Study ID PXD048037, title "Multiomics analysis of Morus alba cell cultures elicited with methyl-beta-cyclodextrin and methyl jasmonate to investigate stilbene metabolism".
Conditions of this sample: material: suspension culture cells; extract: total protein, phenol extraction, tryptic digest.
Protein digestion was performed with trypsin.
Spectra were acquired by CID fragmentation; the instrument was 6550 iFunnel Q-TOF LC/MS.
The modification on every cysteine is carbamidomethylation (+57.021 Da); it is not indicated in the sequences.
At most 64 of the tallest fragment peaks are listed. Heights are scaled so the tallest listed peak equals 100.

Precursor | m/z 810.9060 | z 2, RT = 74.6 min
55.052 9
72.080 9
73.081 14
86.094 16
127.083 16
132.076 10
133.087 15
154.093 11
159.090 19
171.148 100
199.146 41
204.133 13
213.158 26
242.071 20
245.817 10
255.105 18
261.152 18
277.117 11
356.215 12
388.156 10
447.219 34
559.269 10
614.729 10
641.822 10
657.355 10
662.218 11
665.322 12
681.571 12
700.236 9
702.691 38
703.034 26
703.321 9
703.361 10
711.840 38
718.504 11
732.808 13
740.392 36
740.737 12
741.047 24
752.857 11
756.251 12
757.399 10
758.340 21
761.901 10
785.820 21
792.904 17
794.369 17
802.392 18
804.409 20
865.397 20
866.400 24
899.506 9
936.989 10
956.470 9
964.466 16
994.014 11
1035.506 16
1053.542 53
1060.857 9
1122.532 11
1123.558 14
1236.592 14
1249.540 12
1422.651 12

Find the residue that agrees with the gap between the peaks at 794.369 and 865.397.
The match is alanine (A): gap 71.028, residue mass 71.037.

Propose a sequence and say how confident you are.
VVWNSAVAEAFGEGGK
Reliability: very high, 99%

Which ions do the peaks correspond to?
[(171.148, "a2"), (199.146, "b2"), (711.840, "y14^2"), (447.219, "y5"), (865.397, "y9"), (159.090, "immonium W"), (261.152, "y3"), (802.392, "p-NH3^2"), (794.369, "y8"), (1035.506, "y11"), (964.466, "y10"), (1236.592, "y13"), (204.133, "y2"), (665.322, "y7"), (1422.651, "y14"), (1122.532, "y12"), (752.857, "y15-NH3^2"), (956.470, "b9"), (703.321, "y14-NH3^2"), (72.080, "immonium V")]

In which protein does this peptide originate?
Thioredoxin reductase 2 (L484_007054, W9RKP0, Morus notabilis), residues 251 to 266.

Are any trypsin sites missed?
It has none.

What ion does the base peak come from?
That's a2 at m/z 171.148, in other words the first 2 residues (VV), charge 1+, minus CO.